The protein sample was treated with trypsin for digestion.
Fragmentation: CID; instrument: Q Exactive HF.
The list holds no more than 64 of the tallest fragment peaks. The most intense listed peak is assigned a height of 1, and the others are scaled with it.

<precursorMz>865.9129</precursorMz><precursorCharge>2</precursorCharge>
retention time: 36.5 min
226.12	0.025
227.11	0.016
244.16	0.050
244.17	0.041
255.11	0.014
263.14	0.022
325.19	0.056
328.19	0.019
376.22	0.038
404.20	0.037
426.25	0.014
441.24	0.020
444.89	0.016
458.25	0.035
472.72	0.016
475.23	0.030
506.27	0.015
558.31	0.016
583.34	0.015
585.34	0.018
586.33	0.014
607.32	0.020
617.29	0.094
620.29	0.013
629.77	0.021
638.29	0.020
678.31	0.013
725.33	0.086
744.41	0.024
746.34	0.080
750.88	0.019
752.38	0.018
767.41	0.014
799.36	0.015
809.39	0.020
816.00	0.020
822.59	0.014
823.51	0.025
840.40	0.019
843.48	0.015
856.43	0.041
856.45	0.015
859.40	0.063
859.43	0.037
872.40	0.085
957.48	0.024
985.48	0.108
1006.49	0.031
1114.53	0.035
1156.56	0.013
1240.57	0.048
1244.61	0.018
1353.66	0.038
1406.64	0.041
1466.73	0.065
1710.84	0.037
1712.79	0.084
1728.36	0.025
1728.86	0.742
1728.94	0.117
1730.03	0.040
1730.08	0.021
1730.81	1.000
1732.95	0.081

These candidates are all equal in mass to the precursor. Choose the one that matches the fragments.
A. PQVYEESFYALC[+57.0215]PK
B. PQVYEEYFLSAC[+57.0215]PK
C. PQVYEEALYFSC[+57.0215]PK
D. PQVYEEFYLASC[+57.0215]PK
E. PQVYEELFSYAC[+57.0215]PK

Result: E, PQVYEELFSYAC[+57.0215]PK. How many b and y ions match? 9 for A, 10 for B, 11 for C, 10 for D and 15 for E.

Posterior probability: 99%
Labelled peaks: precursor+ 1730.81; y8+ 985.48; b5+ 617.29; y6+ 725.33; y7+ 872.40; b6+ 746.34; b3+ 325.19; y2+ 244.17; y11+ 1406.64; y3+ 404.20; b7+ 859.43; y9+ 1114.53; b8+ 1006.49; y4+ 475.23; b2+ 226.12; y5+ 638.29